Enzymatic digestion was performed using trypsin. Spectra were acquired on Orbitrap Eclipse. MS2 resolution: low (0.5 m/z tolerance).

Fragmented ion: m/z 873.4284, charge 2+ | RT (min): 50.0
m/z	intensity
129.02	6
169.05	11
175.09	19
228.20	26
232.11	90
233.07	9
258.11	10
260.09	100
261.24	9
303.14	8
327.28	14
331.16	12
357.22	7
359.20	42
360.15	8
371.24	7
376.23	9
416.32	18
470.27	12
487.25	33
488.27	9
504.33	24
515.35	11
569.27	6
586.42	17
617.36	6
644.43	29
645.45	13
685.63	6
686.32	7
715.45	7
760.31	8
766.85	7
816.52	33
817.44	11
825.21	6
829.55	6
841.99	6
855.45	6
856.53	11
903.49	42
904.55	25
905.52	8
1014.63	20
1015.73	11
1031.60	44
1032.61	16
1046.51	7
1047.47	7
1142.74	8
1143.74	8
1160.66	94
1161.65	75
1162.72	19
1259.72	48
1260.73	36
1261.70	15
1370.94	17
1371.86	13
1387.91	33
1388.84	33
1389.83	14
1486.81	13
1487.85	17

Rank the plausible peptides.
* C[Carbamidomethyl]VVQVEQSGDEVLQR: confident, 99%

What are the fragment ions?
175.09 (y1+) | 232.11 (a2+) | 260.09 (b2+) | 303.14 (y2+) | 331.16 (a3+) | 359.20 (b3+) | 360.15 (b3+ isotope) | 416.32 (y3+) | 470.27 (b4-NH3+) | 487.25 (b4+) | 488.27 (b4+ isotope) | 515.35 (y4+) | 569.27 (b5-NH3+) | 586.42 (b5+) | 644.43 (y5+) | 645.45 (y5+ isotope) | 685.63 (y12-H2O++) | 715.45 (b6+) | 816.52 (y7+) | 817.44 (y7+ isotope) | 903.49 (y8+) | 904.55 (y8+ isotope) | 1014.63 (y9-NH3+) | 1015.73 (y9-NH3+ isotope) | 1031.60 (y9+) | 1032.61 (y9+ isotope) | 1160.66 (y10+) | 1161.65 (y10+ isotope) | 1259.72 (y11+) | 1260.73 (y11+ isotope) | 1387.91 (y12+) | 1388.84 (y12+ isotope) | 1486.81 (y13+)

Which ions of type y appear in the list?
y1, y2, y3, y4, y5, y7, y8, y9, y10, y11, y12 and y13.

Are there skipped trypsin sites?
None.

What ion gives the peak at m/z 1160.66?
The ion at m/z 1160.66 is y10+, corresponding to the last 10 residues (EQSGDEVLQR), charge 1+.